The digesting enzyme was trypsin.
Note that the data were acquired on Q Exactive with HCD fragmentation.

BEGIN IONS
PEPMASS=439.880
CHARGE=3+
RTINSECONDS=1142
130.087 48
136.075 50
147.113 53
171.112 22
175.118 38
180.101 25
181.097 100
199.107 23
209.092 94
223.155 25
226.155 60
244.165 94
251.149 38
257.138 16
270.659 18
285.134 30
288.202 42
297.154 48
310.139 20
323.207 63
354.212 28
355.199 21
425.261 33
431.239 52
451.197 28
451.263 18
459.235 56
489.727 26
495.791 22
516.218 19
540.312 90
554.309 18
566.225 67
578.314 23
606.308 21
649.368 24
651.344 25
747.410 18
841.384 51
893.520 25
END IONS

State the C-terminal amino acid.
That is lysine (K).

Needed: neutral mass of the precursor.
The neutral mass is 1316.618 Da, from (m/z − 1.00728) × 3.

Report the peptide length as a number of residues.
11 residues long.

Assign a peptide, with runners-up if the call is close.
- EPLHFKDC(cam)GSK, secure

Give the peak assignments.
147.113: y1
451.197: y4
566.225: y5
841.384: y7
489.727: y8^2+
130.087: y1-17
209.092: b2-18
459.235: b4-18
606.308: b5-18
199.107: a2

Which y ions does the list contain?
y1, y4, y5, y7 and y8.

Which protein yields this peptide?
NPC intracellular cholesterol transporter 2 (Npc2, Q9Z0J0), residues 20 to 30.

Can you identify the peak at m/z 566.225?
The peak at m/z 566.225 is assigned to y5, which represents the last 5 residues (DCGSK), charge 1+.

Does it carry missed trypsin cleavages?
Missed cleavages: 1; C-terminal to K6.